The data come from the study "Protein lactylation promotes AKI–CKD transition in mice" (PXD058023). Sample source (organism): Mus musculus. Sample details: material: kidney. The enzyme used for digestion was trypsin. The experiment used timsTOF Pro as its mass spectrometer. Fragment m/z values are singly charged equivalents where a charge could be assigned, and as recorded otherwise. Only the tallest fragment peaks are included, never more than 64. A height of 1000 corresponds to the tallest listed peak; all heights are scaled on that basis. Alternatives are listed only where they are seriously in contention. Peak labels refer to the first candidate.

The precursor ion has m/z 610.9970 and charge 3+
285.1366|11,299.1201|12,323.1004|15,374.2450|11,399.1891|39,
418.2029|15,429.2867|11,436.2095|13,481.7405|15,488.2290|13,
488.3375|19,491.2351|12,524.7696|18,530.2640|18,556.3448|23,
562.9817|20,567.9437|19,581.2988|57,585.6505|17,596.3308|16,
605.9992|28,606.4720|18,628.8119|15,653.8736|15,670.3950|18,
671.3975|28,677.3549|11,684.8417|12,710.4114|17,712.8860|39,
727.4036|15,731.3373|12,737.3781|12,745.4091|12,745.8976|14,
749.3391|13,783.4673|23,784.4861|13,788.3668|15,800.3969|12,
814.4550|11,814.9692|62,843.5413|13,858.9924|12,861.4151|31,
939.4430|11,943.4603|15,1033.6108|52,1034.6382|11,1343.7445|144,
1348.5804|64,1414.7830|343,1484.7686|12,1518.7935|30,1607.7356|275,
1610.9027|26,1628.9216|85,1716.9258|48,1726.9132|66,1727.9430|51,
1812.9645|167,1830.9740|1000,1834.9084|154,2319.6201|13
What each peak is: y5 556.3448, y6 670.3950, y7 783.4673, y9 1033.6108, y11 1343.7445, y12 1414.7830, y13 1628.9216, y13^2 814.9692, b4 488.2290, b9^2 581.2988, b3-H2O 399.1891, precursor 1830.9740
Best candidate: DSK[hydroxyisobutyryl]AYFHLLNQIAPK
Confidence in the match: fairly confident
Modified residues: hydroxyisobutyrylation on K3
Chemical formula: C85H131N21O24
Monoisotopic mass: 1829.9676 Da
Neutral mass: 1829.969 Da